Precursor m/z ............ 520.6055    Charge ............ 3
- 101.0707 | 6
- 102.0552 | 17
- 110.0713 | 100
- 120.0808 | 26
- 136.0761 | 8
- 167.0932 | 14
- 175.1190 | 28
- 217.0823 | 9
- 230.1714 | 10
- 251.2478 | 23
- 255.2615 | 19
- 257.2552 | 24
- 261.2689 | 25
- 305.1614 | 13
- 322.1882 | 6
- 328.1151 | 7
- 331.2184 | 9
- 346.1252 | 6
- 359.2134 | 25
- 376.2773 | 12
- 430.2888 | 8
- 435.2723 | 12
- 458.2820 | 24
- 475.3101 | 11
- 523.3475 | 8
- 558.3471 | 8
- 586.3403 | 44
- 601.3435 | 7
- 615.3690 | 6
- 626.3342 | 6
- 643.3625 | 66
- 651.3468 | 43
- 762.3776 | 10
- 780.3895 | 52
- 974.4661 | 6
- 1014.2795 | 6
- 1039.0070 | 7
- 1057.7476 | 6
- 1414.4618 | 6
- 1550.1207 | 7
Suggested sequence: (tmt)-EVQGHESELFR
Certainty: 99%
Could also be: none
Modified residues: a TMT 6/10/11-plex tag on the N-terminus | Chemical formula: C65[13C]4H107N18[15N]O22 | Theoretical neutral mass: 1558.7943 Da | Error: +0.3 ppm | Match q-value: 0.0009 | Source protein: Actin-modulator (MGAL_10B052904, A0A8B6HHG6)
Annotation: 101.0707 imm(Q); 102.0552 imm(E); 110.0713 imm(H); 120.0808 imm(F); 175.1190 y1; 217.0823 int. ES; 230.1714 intact tag; 305.1614 y2-NH3; 322.1882 y2; 328.1151 int. ESE-H2O; 331.2184 a1; 346.1252 int. ESE; 359.2134 b1; 430.2888 a2; 435.2723 y3; 458.2820 b2; 558.3471 a3; 586.3403 b3; 615.3690 a4; 626.3342 b4-NH3; 643.3625 b4; 651.3468 y5; 762.3776 y6-H2O; 780.3895 y6; 974.4661 y8

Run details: organism=Mytilus galloprovincialis. Experimental condition: run type: fraction series; material: gills; mixed conditions: control, solvent control (acetone) and TDCPP 10 µg/L at 7 and 28 days; extract: high pH reversed-phase peptide fraction; fraction: fraction 1. Enzyme: trypsin. Data acquired on LTQ Orbitrap Elite.